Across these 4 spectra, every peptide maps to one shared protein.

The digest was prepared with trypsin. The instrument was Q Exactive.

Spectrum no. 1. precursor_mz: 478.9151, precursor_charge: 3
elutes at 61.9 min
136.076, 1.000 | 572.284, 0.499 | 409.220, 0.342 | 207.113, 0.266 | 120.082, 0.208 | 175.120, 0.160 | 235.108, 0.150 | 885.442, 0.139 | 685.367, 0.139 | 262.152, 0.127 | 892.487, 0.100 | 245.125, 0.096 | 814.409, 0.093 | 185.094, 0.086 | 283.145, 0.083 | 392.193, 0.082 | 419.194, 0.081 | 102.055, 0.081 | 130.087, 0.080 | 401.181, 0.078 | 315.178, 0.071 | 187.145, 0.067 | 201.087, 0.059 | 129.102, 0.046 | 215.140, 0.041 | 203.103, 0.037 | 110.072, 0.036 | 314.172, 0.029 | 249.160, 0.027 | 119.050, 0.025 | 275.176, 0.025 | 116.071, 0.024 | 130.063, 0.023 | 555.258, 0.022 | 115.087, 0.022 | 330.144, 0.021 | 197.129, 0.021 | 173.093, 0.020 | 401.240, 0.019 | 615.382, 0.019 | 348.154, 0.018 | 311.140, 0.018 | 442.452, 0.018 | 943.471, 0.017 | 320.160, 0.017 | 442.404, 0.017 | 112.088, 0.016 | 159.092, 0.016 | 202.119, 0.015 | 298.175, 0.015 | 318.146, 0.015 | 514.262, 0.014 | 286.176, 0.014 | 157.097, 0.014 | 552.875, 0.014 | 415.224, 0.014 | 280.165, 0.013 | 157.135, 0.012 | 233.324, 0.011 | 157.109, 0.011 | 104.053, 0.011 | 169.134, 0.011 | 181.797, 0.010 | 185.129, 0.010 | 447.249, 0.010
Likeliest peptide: AYTTIAEIYFSR
Est. probability: 99%
Fragment assignments:
m/z 102.055: imm E
m/z 112.088: imm R-NH3
m/z 120.082: imm F
m/z 136.076: imm Y
m/z 157.109: y1-H2O
m/z 157.135: internal IA-CO
m/z 173.093: internal AE-CO
m/z 175.120: y1
m/z 185.094: internal TT-H2O
m/z 185.129: internal IA
m/z 187.145: internal TI-CO
m/z 197.129: internal TI-H2O
m/z 201.087: internal AE
m/z 203.103: internal TT
m/z 207.113: a2
m/z 215.140: internal TI
m/z 235.108: b2
m/z 245.125: y2-NH3
m/z 262.152: y2
m/z 283.145: internal YF-CO
m/z 286.176: internal TIA
m/z 311.140: internal YF
m/z 314.172: internal IAE
m/z 318.146: b3-H2O
m/z 392.193: y3-NH3
m/z 409.220: y3
m/z 419.194: b4-H2O
m/z 555.258: y4-NH3
m/z 572.284: y4
m/z 685.367: y5
m/z 814.409: y6
m/z 885.442: y7

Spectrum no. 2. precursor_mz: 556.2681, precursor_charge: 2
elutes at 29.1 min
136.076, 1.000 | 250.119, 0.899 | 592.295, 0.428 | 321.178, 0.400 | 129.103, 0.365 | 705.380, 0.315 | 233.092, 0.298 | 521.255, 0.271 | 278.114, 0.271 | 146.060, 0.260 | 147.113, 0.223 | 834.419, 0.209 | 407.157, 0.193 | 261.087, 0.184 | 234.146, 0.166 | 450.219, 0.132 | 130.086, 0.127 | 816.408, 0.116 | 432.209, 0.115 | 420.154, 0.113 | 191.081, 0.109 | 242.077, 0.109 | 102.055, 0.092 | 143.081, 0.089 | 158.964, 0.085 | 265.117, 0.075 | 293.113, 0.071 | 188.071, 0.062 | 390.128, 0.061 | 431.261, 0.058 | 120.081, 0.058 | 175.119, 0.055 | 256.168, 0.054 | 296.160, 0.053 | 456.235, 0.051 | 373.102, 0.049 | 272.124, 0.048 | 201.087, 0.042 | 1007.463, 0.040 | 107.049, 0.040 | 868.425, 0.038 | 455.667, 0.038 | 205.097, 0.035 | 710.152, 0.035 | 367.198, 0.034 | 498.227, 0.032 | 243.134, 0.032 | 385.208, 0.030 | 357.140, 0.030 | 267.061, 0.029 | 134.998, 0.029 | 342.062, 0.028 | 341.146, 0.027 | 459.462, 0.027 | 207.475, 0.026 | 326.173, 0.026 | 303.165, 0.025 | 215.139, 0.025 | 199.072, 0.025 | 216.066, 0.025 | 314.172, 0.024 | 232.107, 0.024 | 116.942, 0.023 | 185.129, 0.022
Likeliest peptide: NYELAAESSK
Est. probability: 99%
Fragment assignments:
m/z 102.055: imm E
m/z 129.103: y1-H2O
m/z 130.086: y1-NH3
m/z 136.076: imm Y
m/z 143.081: internal AA
m/z 147.113: y1
m/z 185.129: internal LA
m/z 201.087: internal AE
m/z 215.139: internal EL-CO
m/z 234.146: y2
m/z 243.134: internal EL
m/z 250.119: a2
m/z 256.168: internal LAA
m/z 261.087: b2-NH3
m/z 265.117: internal YE-CO
m/z 272.124: internal AAE
m/z 278.114: b2
m/z 293.113: internal YE
m/z 296.160: internal ELA-H2O
m/z 303.165: y3-H2O
m/z 314.172: internal ELA
m/z 321.178: y3
m/z 385.208: internal ELAA
m/z 390.128: b3-NH3
m/z 407.157: b3
m/z 432.209: y4-H2O
m/z 450.219: y4
m/z 521.255: y5
m/z 592.295: y6
m/z 705.380: y7
m/z 816.408: y8-H2O
m/z 834.419: y8

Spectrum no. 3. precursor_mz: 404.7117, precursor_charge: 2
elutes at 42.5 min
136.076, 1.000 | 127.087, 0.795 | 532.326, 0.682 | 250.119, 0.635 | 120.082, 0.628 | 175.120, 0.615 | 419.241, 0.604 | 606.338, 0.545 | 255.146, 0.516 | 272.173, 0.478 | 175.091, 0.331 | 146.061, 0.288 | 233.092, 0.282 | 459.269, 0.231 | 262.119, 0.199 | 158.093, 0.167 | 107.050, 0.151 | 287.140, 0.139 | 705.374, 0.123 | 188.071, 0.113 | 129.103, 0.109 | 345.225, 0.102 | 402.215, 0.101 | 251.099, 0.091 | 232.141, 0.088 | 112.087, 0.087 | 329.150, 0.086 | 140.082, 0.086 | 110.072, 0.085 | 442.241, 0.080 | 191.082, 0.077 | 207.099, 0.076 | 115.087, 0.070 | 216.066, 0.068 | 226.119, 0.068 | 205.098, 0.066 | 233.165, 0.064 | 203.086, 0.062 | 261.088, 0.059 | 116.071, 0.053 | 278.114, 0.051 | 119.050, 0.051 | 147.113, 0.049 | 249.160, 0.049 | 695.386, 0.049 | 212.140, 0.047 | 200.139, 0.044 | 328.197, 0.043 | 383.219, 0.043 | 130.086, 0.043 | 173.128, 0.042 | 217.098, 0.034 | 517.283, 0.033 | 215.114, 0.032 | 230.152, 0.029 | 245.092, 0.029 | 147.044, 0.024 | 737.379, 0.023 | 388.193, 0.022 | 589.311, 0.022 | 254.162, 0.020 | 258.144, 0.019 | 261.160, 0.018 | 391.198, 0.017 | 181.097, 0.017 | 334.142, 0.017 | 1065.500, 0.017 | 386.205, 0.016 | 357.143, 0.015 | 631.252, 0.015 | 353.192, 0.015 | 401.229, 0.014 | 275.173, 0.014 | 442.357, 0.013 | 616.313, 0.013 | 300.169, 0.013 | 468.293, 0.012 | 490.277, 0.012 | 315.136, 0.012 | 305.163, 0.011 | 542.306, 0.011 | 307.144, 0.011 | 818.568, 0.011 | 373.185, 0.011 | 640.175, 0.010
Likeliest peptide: AMFNIGR
Est. probability: 99%
Fragment assignments:
m/z 112.087: imm R-NH3
m/z 120.082: imm F
m/z 158.093: y1-NH3
m/z 175.091: a2
m/z 175.120: y1
m/z 203.086: b2
m/z 215.114: y2-NH3
m/z 232.141: y2
m/z 328.197: y3-NH3
m/z 345.225: y3
m/z 442.241: y4-NH3
m/z 459.269: y4
m/z 589.311: y5-NH3
m/z 606.338: y5
m/z 737.379: y6

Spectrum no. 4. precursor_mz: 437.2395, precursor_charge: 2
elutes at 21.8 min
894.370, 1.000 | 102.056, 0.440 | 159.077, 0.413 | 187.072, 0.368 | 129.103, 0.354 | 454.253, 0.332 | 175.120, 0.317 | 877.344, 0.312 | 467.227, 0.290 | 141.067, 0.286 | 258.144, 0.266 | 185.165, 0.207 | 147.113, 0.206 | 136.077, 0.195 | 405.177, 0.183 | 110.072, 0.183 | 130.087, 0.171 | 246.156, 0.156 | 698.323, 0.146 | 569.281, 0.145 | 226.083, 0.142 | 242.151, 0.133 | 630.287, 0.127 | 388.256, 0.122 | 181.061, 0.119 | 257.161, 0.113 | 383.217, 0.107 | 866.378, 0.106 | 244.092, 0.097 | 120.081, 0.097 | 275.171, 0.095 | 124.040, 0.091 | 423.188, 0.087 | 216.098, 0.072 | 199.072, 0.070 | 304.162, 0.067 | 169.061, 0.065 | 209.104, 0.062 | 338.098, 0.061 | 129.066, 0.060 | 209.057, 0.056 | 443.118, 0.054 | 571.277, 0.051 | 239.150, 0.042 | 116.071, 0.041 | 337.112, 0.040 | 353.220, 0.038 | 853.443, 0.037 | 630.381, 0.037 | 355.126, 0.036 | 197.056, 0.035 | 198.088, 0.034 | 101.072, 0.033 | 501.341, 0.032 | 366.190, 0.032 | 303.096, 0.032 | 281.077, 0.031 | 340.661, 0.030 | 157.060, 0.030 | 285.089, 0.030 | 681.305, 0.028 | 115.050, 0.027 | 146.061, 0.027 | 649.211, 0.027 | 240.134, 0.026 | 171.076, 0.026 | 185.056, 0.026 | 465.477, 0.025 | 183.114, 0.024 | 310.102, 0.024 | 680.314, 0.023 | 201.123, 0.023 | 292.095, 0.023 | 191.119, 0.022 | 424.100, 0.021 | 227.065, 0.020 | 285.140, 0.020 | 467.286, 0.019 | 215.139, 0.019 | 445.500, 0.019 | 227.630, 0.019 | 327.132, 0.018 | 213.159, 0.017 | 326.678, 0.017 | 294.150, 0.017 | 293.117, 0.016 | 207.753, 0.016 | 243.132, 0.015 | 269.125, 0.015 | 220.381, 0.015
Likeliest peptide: ENEIIQK
Est. probability: 95%
Fragment assignments:
m/z 101.072: imm Q
m/z 102.056: a1
m/z 129.103: y1-H2O
m/z 130.087: y1-NH3
m/z 147.113: y1
m/z 216.098: a2
m/z 226.083: b2-H2O
m/z 227.065: b2-NH3
m/z 244.092: b2
m/z 257.161: y2-H2O
m/z 258.144: y2-NH3
m/z 275.171: y2
m/z 355.126: b3-H2O
m/z 388.256: y3
m/z 501.341: y4
m/z 630.381: y5

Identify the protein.
Tetratricopeptide repeat protein (FUT82_07230, A0A0B7GUI4, Treponema phagedenis).

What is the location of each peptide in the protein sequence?
ENEIIQK (79-85), AYTTIAEIYFSR (102-113), NYELAAESSK (122-131), AMFNIGR (175-181).

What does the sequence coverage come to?
36 of 223 residues covered (16%).